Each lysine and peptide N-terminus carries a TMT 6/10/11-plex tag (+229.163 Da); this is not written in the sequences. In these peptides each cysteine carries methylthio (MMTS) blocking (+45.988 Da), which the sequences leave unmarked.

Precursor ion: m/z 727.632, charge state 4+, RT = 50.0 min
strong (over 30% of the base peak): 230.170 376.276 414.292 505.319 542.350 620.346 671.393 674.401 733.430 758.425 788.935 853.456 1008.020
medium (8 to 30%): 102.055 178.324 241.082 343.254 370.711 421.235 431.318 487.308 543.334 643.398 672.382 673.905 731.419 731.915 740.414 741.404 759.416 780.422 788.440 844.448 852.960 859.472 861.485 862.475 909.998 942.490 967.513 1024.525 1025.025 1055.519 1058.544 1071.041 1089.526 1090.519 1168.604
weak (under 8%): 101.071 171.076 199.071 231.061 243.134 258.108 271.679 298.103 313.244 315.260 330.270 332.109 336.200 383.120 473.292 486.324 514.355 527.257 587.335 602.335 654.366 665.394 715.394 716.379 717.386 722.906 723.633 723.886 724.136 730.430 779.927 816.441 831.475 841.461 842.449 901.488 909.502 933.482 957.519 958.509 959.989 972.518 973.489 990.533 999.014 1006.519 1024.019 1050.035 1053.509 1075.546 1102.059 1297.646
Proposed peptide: none found
Precursor neutral mass: 2906.499 Da

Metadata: Species sampled: Mus musculus. Sample details: strain: C57BL/6J; material: quadriceps muscle; extract: TiO2 phosphopeptide enrichment (acetyl-lysine flow-through); sex: male; mixed groups: young, aged, aged + Corylin, pooled reference. Enzyme: trypsin. The instrument in this experiment was Orbitrap Fusion Lumos.